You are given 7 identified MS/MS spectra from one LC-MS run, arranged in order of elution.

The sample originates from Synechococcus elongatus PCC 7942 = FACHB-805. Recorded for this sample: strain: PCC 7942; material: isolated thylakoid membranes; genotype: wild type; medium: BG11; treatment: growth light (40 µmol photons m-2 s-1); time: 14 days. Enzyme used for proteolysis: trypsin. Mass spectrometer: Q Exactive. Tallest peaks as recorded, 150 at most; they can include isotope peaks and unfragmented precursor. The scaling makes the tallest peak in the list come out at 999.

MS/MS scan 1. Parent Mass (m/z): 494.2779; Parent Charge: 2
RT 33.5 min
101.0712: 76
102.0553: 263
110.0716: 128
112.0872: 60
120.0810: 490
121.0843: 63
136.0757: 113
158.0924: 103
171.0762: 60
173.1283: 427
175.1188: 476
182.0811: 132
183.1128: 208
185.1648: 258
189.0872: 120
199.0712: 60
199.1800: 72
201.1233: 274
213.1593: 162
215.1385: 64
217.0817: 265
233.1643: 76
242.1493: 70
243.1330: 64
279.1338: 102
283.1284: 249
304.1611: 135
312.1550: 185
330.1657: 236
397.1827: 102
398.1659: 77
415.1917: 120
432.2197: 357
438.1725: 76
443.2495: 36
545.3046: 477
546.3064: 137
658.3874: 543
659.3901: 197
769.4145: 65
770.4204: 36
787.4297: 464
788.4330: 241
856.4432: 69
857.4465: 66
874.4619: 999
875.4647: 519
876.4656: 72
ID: ISELIQER
Estimated confidence: 0.99
Competing matches: none found
Mods: none | Precursor error: +1.6 ppm | Bond coverage: 7 of 7
Fragment ions: 175.12 y1 +R; 304.16 y2 +E; 432.22 y3 +Q; 545.30 y4 +I; 658.39 y5 +L; 787.43 y6 +E; 874.46 y7 +S; 201.12 b2 +IS; 330.17 b3 +E; 443.25 b4 +L; 158.09 y1-NH3; 415.19 y3-NH3; 769.41 y6-H2O; 856.44 y7-H2O; 183.11 b2-H2O; 312.16 b3-H2O; 173.13 a2; 189.09 int SE-CO; 199.07 int SE-H2O; 215.14 int EL-CO; 217.08 int SE; 242.15 int IQ; 243.13 int EL; 101.07 Imm-Q; 102.06 Imm-E; 112.09 Imm-R-NH3; 546.31 y4 13C; 659.39 y5 13C; 770.42 y6-H2O 13C; 788.43 y6 13C; 857.45 y7-H2O 13C; 875.46 y7 13C; 876.47 y7 13C2

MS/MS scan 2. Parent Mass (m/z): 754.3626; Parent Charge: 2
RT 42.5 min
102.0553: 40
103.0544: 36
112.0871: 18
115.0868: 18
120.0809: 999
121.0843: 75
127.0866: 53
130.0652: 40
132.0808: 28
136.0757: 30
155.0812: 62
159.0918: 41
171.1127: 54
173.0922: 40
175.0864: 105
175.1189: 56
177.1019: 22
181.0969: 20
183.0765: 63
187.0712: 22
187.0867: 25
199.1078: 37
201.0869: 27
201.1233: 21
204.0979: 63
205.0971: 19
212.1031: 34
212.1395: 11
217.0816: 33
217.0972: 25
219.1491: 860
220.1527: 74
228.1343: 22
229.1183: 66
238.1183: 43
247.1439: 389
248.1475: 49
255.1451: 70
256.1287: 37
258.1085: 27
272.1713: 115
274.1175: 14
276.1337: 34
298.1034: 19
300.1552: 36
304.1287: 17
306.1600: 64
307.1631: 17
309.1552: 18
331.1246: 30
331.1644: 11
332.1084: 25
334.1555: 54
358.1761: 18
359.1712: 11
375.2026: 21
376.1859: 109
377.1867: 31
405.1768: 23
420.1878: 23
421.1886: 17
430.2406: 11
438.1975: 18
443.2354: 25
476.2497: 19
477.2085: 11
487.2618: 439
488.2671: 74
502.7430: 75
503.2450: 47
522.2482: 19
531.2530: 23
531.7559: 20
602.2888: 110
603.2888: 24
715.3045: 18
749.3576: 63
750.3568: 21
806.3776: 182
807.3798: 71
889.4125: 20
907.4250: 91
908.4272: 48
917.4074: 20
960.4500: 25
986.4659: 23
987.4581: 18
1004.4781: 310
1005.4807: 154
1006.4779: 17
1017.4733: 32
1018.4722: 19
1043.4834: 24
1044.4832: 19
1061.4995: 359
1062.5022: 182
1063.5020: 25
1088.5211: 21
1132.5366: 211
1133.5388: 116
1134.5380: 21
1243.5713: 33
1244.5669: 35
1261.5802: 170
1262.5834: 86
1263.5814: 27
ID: FVEAGPTGFDGGTPR
Estimated confidence: 0.99
Competing matches: none found
Mods: none | Precursor error: +0.2 ppm | Bond coverage: 12 of 14
Fragment ions: 175.12 y1 +R; 272.17 y2 +P; 430.24 y4 +GT; 487.26 y5 +G; 602.29 y6 +D; 749.36 y7 +F; 806.38 y8 +G; 907.43 y9 +T; 1004.48 y10 +P; 502.74 y10²⁺; 1061.50 y11 +G; 531.25 y11²⁺; 1132.54 y12 +A; 1261.58 y13 +E; 247.14 b2 +FV; 376.19 b3 +E; 255.15 y2-NH3; 889.41 y9-H2O; 986.47 y10-H2O; 1043.48 y11-H2O; 522.25 y11-H2O²⁺; 1243.57 y13-H2O; 358.18 b3-H2O; 219.15 a2; 127.09 int GP-CO; 155.08 int GP; 171.11 int PT-CO; 173.09 int EA-CO; 177.10 int GF-CO; 181.10 int PT-H2O; 183.08 int EA-H2O; 199.11 int PT; 201.09 int EA; 201.12 int VE-CO; 205.10 int GF; 229.12 int VE; 238.12 int GPT-H2O; 256.13 int GPT; 258.11 int EAG; 300.16 int VEA; 331.12 int DGGT; 102.06 Imm-E; 112.09 Imm-R-NH3; 120.08 Imm-F; 121.08 Imm-F 13C; 220.15 a2 13C; 248.15 b2 13C; 377.19 b3 13C; 488.27 y5 13C; 503.25 y10²⁺ 13C; 531.76 y11²⁺ 13C; 603.29 y6 13C; 750.36 y7 13C; 807.38 y8 13C; 908.43 y9 13C; 1005.48 y10 13C; 1006.48 y10 13C2; 1044.48 y11-H2O 13C; 1062.50 y11 13C; 1063.50 y11 13C2; 1133.54 y12 13C; 1134.54 y12 13C2; 1244.57 y13-H2O 13C; 1262.58 y13 13C; 1263.58 y13 13C2

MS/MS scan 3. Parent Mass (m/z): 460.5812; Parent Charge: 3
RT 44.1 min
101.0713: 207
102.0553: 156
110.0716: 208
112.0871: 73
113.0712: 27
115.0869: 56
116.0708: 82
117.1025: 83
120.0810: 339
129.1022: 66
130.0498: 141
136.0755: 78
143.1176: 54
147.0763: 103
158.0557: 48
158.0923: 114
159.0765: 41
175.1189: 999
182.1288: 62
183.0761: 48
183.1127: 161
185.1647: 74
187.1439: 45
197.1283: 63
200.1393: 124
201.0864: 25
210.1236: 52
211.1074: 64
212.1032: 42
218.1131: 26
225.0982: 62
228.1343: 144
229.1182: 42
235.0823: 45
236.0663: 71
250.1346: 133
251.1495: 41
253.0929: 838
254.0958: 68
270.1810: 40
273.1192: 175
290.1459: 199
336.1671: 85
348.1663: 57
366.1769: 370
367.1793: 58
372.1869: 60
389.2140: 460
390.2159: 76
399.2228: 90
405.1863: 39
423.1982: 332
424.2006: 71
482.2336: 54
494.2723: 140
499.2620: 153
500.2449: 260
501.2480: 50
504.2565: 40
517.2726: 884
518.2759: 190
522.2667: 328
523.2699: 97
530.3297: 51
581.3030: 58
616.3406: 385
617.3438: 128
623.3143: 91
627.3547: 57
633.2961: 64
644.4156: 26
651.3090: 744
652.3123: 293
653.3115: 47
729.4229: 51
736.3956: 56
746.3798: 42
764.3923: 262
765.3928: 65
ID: DHLGVEIVQVDR
Estimated confidence: 0.99
Competing matches: none found
Mods: none | Precursor error: +0.9 ppm | Bond coverage: 10 of 11
Fragment ions: 175.12 y1 +R; 290.15 y2 +D; 389.21 y3 +V; 517.27 y4 +Q; 616.34 y5 +V; 729.42 y6 +I; 253.09 b2 +DH; 366.18 b3 +L; 423.20 b4 +G; 212.10 b4²⁺; 522.27 b5 +V; 651.31 b6 +E; 764.39 b7 +I; 158.09 y1-NH3; 273.12 y2-NH3; 372.19 y3-NH3; 499.26 y4-H2O; 500.24 y4-NH3; 250.13 y4-H2O²⁺; 235.08 b2-H2O; 348.17 b3-H2O; 405.19 b4-H2O; 504.26 b5-H2O; 633.30 b6-H2O; 746.38 b7-H2O; 225.10 a2; 494.27 a5; 623.31 a6; 736.40 a7; 200.14 int VQ-CO; 211.11 int VE-H2O; 228.13 int VQ; 229.12 int VE; 251.15 int HL; 270.18 int LGV; 399.22 int LGVE; 101.07 Imm-Q; 102.06 Imm-E; 110.07 Imm-H; 112.09 Imm-R-NH3; 254.10 b2 13C; 367.18 b3 13C; 390.22 y3 13C; 424.20 b4 13C; 501.25 y4-NH3 13C; 518.28 y4 13C; 523.27 b5 13C; 617.34 y5 13C; 652.31 b6 13C; 653.31 b6 13C2; 765.39 b7 13C

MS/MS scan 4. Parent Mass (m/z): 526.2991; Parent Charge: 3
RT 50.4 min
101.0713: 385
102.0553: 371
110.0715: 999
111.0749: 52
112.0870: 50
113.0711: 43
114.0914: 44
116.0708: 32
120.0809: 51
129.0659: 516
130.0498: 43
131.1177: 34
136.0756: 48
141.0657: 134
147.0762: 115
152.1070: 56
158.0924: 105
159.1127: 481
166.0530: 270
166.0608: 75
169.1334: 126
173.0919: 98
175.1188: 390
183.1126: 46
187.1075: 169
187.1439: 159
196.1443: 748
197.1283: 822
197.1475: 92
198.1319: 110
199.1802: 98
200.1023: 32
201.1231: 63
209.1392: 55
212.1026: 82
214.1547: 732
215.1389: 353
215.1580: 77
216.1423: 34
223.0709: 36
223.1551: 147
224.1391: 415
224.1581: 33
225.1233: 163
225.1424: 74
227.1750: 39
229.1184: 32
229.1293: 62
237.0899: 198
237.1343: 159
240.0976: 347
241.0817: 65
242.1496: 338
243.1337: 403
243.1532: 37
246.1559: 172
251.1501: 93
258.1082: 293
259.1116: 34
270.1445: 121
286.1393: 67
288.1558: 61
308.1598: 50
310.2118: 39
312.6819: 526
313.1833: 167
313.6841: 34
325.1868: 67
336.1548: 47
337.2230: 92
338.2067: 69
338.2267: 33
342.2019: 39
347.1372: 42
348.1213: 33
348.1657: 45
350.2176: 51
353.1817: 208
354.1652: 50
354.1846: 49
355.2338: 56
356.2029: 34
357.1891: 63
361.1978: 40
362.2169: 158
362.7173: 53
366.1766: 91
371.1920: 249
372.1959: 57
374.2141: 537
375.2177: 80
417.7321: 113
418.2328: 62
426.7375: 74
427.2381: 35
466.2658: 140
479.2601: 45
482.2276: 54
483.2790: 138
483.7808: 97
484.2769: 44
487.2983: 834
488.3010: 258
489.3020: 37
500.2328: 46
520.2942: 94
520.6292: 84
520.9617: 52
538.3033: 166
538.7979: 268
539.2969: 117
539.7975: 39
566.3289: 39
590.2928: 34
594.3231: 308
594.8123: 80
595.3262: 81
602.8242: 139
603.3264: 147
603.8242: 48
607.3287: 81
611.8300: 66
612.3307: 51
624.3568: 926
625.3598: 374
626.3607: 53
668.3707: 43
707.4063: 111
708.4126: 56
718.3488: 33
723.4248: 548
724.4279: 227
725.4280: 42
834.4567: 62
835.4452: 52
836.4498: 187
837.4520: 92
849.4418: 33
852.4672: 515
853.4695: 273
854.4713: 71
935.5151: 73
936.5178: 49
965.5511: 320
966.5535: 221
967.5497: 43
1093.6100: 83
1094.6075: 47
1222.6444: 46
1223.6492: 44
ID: QLIEQLEVHIQAR
Estimated confidence: 0.99
Competing matches: none found
Mods: none | Precursor error: +1.4 ppm | Bond coverage: 11 of 12
Fragment ions: 175.12 y1 +R; 246.16 y2 +A; 374.21 y3 +Q; 487.30 y4 +I; 624.36 y5 +H; 312.68 y5²⁺; 723.42 y6 +V; 362.22 y6²⁺; 852.47 y7 +E; 426.74 y7²⁺; 965.55 y8 +L; 483.28 y8²⁺; 1093.61 y9 +Q; 1222.64 y10 +E; 611.83 y10²⁺; 668.37 y11²⁺ +I; 242.15 b2 +QL; 355.23 b3 +I; 158.09 y1-NH3; 229.13 y2-NH3; 356.20 y3-H2O; 357.19 y3-NH3; 607.33 y5-NH3; 834.46 y7-H2O; 835.45 y7-NH3; 417.73 y7-H2O²⁺; 538.30 y9-H2O²⁺; 538.80 y9-NH3²⁺; 602.82 y10-H2O²⁺; 224.14 b2-H2O; 225.12 b2-NH3; 337.22 b3-H2O; 338.21 b3-NH3; 466.27 b4-H2O; 594.32 b5-H2O; 707.41 b6-H2O; 836.45 b7-H2O; 935.52 b8-H2O; 101.07 a1; 214.15 a2; 520.29 parent-H2O³⁺; 199.18 int LI-CO; 200.10 int QA; 201.12 int EV-CO; 209.14 int VH-CO; 215.14 int IE-CO; 223.16 int HI-CO; 227.18 int LI; 229.12 int EV; 237.13 int VH; 240.10 int EQ-H2O; 243.13 int IE; 251.15 int HI; 258.11 int EQ; 342.20 int LEV; 348.17 int EVH-H2O; 350.22 int VHI; 353.18 int IEQ-H2O; 366.18 int EVH; 371.19 int IEQ; 479.26 int LEVH; 484.28 int LIEQ; 500.23 int EQLE; 102.06 Imm-E; 110.07 Imm-H; 112.09 Imm-R-NH3; 111.07 Imm-H 13C; 215.16 a2 13C; 216.14 int IE-CO 13C; 224.16 int HI-CO 13C; 225.14 b2-H2O 13C; 243.15 b2 13C; 259.11 int EQ 13C; 313.18 y5²⁺ 13C; 313.68 y5²⁺ 13C2; 338.23 b3-H2O 13C; 354.18 int IEQ-H2O 13C; 362.72 y6²⁺ 13C; 372.20 int IEQ 13C; 375.22 y3 13C; 418.23 y7-H2O²⁺ 13C; 427.24 y7²⁺ 13C; 483.78 y8²⁺ 13C; 488.30 y4 13C; 489.30 y4 13C2; 520.63 parent-H2O³⁺ 13C; 520.96 parent-H2O³⁺ 13C2; 539.30 y9-NH3²⁺ 13C; 539.80 y9-NH3²⁺ 13C2; 595.33 b5-H2O 13C; 603.33 y10-H2O²⁺ 13C; 603.82 y10-H2O²⁺ 13C2; 612.33 y10²⁺ 13C; 625.36 y5 13C; 626.36 y5 13C2; 708.41 b6-H2O 13C; 724.43 y6 13C; 725.43 y6 13C2; 837.45 b7-H2O 13C; 853.47 y7 13C; 854.47 y7 13C2; 936.52 b8-H2O 13C; 966.55 y8 13C; 967.55 y8 13C2; 1094.61 y9 13C; 1223.65 y10 13C

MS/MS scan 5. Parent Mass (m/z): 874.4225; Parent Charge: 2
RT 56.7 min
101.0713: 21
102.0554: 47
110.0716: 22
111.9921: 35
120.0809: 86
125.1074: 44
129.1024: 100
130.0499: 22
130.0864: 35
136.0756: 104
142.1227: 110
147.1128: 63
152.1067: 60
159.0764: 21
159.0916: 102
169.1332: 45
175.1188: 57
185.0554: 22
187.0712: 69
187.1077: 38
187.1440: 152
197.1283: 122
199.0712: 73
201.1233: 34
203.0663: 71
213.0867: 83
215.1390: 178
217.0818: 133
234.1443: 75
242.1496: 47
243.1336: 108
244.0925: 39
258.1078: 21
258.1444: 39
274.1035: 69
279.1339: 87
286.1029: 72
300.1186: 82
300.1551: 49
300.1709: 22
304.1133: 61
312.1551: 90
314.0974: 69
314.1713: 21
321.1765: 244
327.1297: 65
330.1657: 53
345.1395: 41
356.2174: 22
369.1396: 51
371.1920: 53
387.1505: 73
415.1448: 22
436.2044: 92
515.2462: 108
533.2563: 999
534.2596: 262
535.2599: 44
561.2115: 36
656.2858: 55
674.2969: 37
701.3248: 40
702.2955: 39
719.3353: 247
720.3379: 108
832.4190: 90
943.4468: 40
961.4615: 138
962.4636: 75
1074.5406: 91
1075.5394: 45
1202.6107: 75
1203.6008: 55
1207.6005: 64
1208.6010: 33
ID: LTDSEGAIELWPDSSK
Estimated confidence: 0.99
Competing matches: none found
Mods: none | Precursor error: -0.4 ppm | Bond coverage: 12 of 15
Fragment ions: 147.11 y1 +K; 234.14 y2 +S; 321.18 y3 +S; 436.20 y4 +D; 533.26 y5 +P; 719.34 y6 +W; 832.42 y7 +L; 961.46 y8 +E; 1074.54 y9 +I; 1202.61 y11 +GA; 215.14 b2 +LT; 330.17 b3 +D; 674.30 b7; 129.10 y1-H2O; 130.09 y1-NH3; 515.25 y5-H2O; 701.32 y6-H2O; 943.45 y8-H2O; 197.13 b2-H2O; 312.16 b3-H2O; 656.29 b7-H2O; 187.14 a2; 159.08 int EG-CO; 185.06 int DS-H2O; 187.07 int EG; 199.07 int TD-H2O; 203.07 int DS; 213.09 int PD; 217.08 int TD; 242.15 int GAI; 243.13 int IE; 258.11 int EGA; 274.10 int SEG; 286.10 int TDS-H2O; 300.12 int PDS; 300.17 int LW; 304.11 int TDS; 314.17 int AIE; 345.14 int SEGA; 356.22 int IEL; 371.19 int EGAI; 387.15 int PDSS; 102.06 Imm-E; 159.09 Imm-W; 534.26 y5 13C; 535.26 y5 13C2; 720.34 y6 13C; 962.46 y8 13C; 1075.54 y9 13C

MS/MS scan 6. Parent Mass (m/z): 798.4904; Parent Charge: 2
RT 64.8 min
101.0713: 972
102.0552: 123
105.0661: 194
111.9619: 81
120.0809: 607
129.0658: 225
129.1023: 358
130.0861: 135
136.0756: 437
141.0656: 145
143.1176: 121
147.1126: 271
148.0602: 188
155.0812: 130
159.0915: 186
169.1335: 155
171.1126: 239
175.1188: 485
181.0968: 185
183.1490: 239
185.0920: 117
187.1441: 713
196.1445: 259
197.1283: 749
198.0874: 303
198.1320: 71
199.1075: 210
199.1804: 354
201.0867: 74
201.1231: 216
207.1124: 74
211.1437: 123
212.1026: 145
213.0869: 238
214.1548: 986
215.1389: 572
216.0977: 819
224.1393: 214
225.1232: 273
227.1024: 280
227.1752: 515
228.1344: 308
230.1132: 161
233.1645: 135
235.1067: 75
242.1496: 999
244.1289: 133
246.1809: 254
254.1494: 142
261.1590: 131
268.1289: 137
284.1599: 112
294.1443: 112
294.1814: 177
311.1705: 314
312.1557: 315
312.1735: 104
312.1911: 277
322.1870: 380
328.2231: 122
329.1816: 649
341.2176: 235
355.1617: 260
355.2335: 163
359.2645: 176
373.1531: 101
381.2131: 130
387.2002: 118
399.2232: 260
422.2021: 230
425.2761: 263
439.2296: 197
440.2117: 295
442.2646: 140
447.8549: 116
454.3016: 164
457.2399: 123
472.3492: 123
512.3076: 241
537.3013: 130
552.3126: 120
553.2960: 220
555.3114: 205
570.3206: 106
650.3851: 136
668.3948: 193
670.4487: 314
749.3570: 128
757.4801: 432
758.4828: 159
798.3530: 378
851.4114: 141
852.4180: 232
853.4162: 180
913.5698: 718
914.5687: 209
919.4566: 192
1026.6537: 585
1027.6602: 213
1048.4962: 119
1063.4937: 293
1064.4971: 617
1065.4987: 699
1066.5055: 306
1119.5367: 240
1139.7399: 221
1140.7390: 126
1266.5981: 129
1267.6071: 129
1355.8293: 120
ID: QLSQLLGVSPTLIVK
Estimated confidence: 0.99
Competing matches: none found
Mods: none | Precursor error: +0.3 ppm | Bond coverage: 11 of 14
Fragment ions: 147.11 y1 +K; 246.18 y2 +V; 359.26 y3 +I; 472.35 y4 +L; 670.45 y6 +PT; 757.48 y7 +S; 913.57 y9 +GV; 1026.65 y10 +L; 1139.74 y11 +L; 242.15 b2 +QL; 329.18 b3 +S; 457.24 b4 +Q; 570.32 b5 +L; 129.10 y1-H2O; 130.09 y1-NH3; 224.14 b2-H2O; 225.12 b2-NH3; 311.17 b3-H2O; 312.16 b3-NH3; 439.23 b4-H2O; 440.21 b4-NH3; 552.31 b5-H2O; 553.30 b5-NH3; 101.07 a1; 214.15 a2; 244.13 int GVS; 284.16 int VSP; 294.18 int PTL-H2O; 312.19 int PTL; 328.22 int TLI; 355.23 int QLL; 399.22 int SPTL; 425.28 int PTLI; 442.26 int LSQL; 312.17 b3-H2O 13C; 758.48 y7 13C; 914.57 y9 13C; 1027.66 y10 13C; 1140.74 y11 13C

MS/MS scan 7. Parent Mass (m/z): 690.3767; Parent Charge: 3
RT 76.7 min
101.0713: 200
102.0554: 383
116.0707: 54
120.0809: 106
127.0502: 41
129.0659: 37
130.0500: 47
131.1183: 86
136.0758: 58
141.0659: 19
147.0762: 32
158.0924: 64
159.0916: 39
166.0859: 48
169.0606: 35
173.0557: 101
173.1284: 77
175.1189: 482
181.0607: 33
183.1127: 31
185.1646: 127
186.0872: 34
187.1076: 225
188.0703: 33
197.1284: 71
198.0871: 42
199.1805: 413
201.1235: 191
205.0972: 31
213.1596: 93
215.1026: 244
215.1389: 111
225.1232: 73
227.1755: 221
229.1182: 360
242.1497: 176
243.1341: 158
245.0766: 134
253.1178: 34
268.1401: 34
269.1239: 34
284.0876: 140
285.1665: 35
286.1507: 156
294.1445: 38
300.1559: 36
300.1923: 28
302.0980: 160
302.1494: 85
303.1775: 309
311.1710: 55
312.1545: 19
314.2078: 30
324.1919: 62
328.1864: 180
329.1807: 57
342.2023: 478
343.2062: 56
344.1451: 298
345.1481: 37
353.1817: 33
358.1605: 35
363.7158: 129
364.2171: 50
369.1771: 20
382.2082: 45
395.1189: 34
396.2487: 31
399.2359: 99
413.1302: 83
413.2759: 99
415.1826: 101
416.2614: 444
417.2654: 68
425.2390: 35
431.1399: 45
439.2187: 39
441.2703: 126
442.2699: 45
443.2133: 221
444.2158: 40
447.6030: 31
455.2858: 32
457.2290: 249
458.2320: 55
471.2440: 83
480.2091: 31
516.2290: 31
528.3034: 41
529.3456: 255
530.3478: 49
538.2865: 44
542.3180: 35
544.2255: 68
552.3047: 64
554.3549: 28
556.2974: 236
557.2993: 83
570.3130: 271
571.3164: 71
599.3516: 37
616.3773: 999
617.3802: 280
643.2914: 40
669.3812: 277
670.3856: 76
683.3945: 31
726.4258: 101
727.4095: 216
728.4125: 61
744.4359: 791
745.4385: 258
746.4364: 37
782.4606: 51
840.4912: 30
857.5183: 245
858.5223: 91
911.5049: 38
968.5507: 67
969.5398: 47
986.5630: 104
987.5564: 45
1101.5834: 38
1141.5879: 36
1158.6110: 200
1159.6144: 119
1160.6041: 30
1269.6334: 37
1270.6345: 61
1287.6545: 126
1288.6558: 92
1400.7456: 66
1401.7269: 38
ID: ILDVEVIEGDELQSLLQR
Estimated confidence: 0.99
Competing matches: none found
Mods: none | Precursor error: +1.5 ppm | Bond coverage: 16 of 17
Fragment ions: 175.12 y1 +R; 303.18 y2 +Q; 416.26 y3 +L; 529.35 y4 +L; 616.38 y5 +S; 744.44 y6 +Q; 857.52 y7 +L; 986.56 y8 +E; 1101.58 y9 +D; 1158.61 y10 +G; 1287.65 y11 +E; 1400.75 y12 +I; 227.18 b2 +IL; 342.20 b3 +D; 441.27 b4 +V; 570.31 b5 +E; 669.38 b6 +V; 782.46 b7 +I; 911.50 b8 +E; 158.09 y1-NH3; 285.17 y2-H2O; 286.15 y2-NH3; 399.24 y3-NH3; 599.35 y5-NH3; 726.43 y6-H2O; 727.41 y6-NH3; 363.72 y6-H2O²⁺; 840.49 y7-NH3; 968.55 y8-H2O; 969.54 y8-NH3; 1141.59 y10-NH3; 1269.63 y11-H2O; 1270.63 y11-NH3; 324.19 b3-H2O; 552.30 b5-H2O; 199.18 a2; 314.21 a3; 413.28 a4; 542.32 a5; 173.06 int GD; 173.13 int SL-CO; 183.11 int SL-H2O; 185.16 int VI-CO; 187.11 int DV-CO; 201.12 int SL; 213.16 int VI; 215.10 int DV; 215.14 int IE-CO; 225.12 int IE-H2O; 229.12 int LD; 242.15 int LQ; 243.13 int IE; 245.08 int DE; 284.09 int EGD-H2O; 300.16 int IEG; 302.10 int EGD; 311.17 int LQS-H2O; 328.19 int LDV; 329.18 int LQS; 344.15 int DVE; 358.16 int DEL; 415.18 int IEGD; 431.14 int EGDE; 443.21 int DVEV; 457.23 int LDVE; 471.24 int EVIE; 101.07 Imm-Q; 102.06 Imm-E; 343.21 b3 13C; 345.15 int DVE 13C; 364.22 y6-H2O²⁺ 13C; 417.27 y3 13C; 442.27 b4 13C; 444.22 int DVEV 13C; 458.23 int LDVE 13C; 530.35 y4 13C; 571.32 b5 13C; 617.38 y5 13C; 670.39 b6 13C; 728.41 y6-NH3 13C; 745.44 y6 13C; 746.44 y6 13C2; 858.52 y7 13C; 1159.61 y10 13C; 1288.66 y11 13C